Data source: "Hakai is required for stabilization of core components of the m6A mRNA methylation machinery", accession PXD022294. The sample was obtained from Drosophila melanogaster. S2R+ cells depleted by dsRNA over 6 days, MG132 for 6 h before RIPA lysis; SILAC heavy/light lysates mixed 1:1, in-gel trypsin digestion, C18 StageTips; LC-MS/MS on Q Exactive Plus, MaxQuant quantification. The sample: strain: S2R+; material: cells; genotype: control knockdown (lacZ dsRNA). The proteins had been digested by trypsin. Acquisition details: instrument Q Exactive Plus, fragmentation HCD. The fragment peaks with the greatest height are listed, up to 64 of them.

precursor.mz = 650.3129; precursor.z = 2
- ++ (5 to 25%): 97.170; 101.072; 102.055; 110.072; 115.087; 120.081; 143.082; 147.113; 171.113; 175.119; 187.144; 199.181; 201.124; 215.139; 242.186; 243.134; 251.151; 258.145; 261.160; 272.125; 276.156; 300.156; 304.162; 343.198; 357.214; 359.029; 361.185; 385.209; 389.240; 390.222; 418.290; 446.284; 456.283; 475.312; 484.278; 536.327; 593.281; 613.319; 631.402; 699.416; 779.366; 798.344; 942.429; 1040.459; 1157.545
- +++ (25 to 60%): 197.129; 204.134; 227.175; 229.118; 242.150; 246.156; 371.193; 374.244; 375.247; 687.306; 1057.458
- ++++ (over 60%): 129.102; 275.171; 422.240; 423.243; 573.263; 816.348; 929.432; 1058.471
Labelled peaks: 175.119 y1, 246.156 y2, 361.185 y3, 573.263 y5, 687.306 y6, 816.348 y7, 929.432 y8, 1058.471 y9, 1157.545 y10, 143.082 b2, 242.150 b3, 371.193 b4, 484.278 b5, 613.319 b6, 798.344 y7-18, 1040.459 y9-18, 115.087 a2, 343.198 a4, 456.283 a5, 300.156 internal AVE, 102.055 Imm-E
Best hit: AAVELENPDDAR
Estimated confidence: 0.99
PTMs: none; Chemical formula: C53H86N16O22; Precursor error: +0.8 ppm; Matched intensity: 38%; Bond coverage: 9 of 11; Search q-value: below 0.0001; Source protein: Pre-mRNA-processing factor 6 (Prp6, Q9VVU6); Protein's organism: Drosophila melanogaster; Residues whose order the peaks leave open: P8-D9